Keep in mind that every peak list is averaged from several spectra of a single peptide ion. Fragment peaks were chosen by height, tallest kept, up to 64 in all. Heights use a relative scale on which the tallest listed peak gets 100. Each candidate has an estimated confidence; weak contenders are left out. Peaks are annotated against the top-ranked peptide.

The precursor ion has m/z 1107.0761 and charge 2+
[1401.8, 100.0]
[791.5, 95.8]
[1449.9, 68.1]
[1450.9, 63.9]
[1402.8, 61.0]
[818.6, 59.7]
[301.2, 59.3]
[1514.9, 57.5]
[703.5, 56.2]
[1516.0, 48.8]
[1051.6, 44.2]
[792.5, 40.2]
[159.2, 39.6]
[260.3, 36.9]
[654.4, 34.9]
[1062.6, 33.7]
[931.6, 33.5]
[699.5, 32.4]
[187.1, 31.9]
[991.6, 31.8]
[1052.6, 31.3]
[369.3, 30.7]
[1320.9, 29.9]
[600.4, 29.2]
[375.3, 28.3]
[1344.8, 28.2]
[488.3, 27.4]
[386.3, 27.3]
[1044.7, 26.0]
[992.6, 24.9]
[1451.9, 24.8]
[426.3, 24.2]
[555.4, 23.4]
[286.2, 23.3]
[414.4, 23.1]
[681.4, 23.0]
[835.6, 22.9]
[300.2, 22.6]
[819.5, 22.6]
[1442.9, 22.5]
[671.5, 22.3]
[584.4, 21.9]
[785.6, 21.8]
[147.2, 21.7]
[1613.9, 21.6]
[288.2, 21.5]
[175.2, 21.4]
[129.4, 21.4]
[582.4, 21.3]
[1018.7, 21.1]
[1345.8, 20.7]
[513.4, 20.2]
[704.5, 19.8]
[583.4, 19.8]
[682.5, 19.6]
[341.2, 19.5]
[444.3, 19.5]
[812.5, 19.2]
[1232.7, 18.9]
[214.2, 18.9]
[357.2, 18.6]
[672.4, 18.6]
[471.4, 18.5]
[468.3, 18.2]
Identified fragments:
y13: 1401.8
y13 isotope: 1402.8
y7: 818.6
b3: 301.2
y14: 1514.9
y6: 703.5
y14 isotope: 1516.0
y2: 260.3
y8: 931.6
b7: 699.5
b6: 600.4
y3: 375.3
y12: 1344.8
y4: 488.3
a4: 386.3
y9: 1044.7
b4: 414.4
b7-H2O: 681.4
y7 isotope: 819.5
a7: 671.5
y1: 147.2
y15: 1613.9
b6-H2O: 582.4
y12 isotope: 1345.8
y6 isotope: 704.5
b8: 812.5
y3-H2O: 357.2
b5: 471.4
First choice: WGGLGEVLGGNELIDSQIDIK (99%)
Modifications: none; Chemical formula: C98H157N25O33; Bond coverage: 15 of 20; Order taken from the database: W1-G3, G10-E12, S16-Q17

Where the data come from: In terms of species, the sample is from Zea mays. Fragmentation: HCD. Expect fragment mass errors of up to 0.5 m/z.